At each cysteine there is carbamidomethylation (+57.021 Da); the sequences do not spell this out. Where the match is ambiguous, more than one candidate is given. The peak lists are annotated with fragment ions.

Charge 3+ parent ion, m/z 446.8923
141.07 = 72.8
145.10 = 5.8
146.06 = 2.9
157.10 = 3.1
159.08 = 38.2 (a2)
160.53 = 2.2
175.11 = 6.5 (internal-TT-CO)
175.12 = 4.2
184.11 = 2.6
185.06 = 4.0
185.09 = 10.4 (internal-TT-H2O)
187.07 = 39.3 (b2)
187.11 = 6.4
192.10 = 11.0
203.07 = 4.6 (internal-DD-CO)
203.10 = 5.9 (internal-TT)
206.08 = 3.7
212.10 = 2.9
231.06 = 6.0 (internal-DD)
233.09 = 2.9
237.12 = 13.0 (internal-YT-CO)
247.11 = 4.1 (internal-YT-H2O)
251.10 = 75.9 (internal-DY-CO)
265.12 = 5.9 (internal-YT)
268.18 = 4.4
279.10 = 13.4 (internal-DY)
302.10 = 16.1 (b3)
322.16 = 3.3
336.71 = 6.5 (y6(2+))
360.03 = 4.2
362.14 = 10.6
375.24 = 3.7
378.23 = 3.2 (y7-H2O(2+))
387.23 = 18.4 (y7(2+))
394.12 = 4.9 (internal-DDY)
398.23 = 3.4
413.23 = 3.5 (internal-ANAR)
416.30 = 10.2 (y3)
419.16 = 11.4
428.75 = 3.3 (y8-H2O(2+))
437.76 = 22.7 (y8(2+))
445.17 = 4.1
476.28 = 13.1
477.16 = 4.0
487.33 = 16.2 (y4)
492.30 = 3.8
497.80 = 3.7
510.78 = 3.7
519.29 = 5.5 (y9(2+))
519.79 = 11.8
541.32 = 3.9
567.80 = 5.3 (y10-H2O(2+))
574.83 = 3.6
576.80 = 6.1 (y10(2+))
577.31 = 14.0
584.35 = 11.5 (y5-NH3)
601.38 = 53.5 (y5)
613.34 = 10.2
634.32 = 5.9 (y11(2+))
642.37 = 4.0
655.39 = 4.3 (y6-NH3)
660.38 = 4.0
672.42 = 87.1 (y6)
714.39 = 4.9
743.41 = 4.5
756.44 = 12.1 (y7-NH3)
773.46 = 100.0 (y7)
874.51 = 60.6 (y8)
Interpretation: ADDYTTANARKL
Assignment confidence: firm
Modifications: none
Calculated mass: 1337.6575 Da
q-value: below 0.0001
Source protein: Protein XRP2 (Rp2, Q9EPK2)
Position in protein: 239-250

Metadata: Protease treatment was omitted before the peptides were measured. MS used: Q Exactive.